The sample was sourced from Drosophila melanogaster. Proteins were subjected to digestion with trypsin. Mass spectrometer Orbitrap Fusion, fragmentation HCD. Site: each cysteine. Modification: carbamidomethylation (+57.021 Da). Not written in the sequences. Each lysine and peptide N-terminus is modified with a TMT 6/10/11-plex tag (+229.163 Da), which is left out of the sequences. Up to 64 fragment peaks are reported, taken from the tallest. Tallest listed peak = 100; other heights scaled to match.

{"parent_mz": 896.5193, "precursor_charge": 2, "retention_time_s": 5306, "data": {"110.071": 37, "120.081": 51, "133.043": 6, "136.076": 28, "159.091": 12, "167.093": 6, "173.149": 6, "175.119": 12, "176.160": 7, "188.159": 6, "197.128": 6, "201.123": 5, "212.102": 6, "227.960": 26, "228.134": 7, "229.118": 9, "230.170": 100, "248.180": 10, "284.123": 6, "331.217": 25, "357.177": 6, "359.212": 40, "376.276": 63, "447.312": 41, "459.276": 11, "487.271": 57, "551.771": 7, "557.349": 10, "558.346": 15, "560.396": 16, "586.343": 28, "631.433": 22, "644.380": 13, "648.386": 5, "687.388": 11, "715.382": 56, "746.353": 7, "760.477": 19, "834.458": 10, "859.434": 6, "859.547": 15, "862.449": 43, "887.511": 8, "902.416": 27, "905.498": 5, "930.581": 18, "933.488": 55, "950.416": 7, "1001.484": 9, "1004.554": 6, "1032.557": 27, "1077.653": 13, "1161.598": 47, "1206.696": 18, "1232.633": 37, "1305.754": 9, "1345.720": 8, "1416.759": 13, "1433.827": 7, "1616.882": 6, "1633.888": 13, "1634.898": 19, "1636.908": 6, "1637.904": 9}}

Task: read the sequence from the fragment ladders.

The precursor's neutral mass is 1791.024 Da, given m/z 896.5193 and charge 2+.

The y ions, taken from the C-terminus, build up from water plus a proton (19.018):
y1 376.276: +357.258 = K(+229.16)
y2 447.312: +71.036 = A
y3 560.396: +113.084 = L/I
y4 631.433: +71.037 = A
y5 760.477: +129.044 = E
y6 859.547: +99.070 = V
y7 930.581: +71.034 = A
y8 1077.653: +147.072 = F
y9 1206.696: +129.043 = E
y10 1305.754: +99.058 = V
y11 1433.827: +128.073 = Q
Delta (MH+ - last y): 358.20 = E with the terminal +229.16

b ions in order from the N-terminus, measured from a proton (1.007):
b1 359.212: +358.205 = E with the terminal +229.16
b2 487.271: +128.059 = Q
b3 586.343: +99.072 = V
b4 715.382: +129.039 = E
b5 862.449: +147.067 = F
b6 933.488: +71.039 = A
b7 1032.557: +99.069 = V
b8 1161.598: +129.041 = E
b9 1232.633: +71.035 = A
b10 1345.720: +113.087 = L/I
b11 1416.759: +71.039 = A
Subtract the last b ion from the whole peptide (MH+, less water): 357.26 = K(+229.16)

This spectrum was matched to EQVEFAVEAIAK, which has a computed mass of 1791.018 Da. The masses do not tell L from I, so that choice is not read from the ladders.

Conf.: near certain
Peak identities: {"F immonium": 120.081, "int VE-CO": 201.123, "int QV": 228.134, "int VE": 229.118, "whole tag": 230.170, "a1": 331.217, "int QVE": 357.177, "b1": 359.212, "y1": 376.276, "y2": 447.312, "a2": 459.276, "b2": 487.271, "a3": 558.346, "y3": 560.396, "b3": 586.343, "y4": 631.433, "y10-H2O++": 644.380, "a4": 687.388, "b4": 715.382, "y5": 760.477, "a5": 834.458, "y6": 859.547, "b5": 862.449, "precursor-H2O++": 887.511, "a6": 905.498, "y7": 930.581, "b6": 933.488, "b7": 1032.557, "y8": 1077.653, "b8": 1161.598, "y9": 1206.696, "b9": 1232.633, "y10": 1305.754, "b10": 1345.720, "b11": 1416.759, "y11": 1433.827}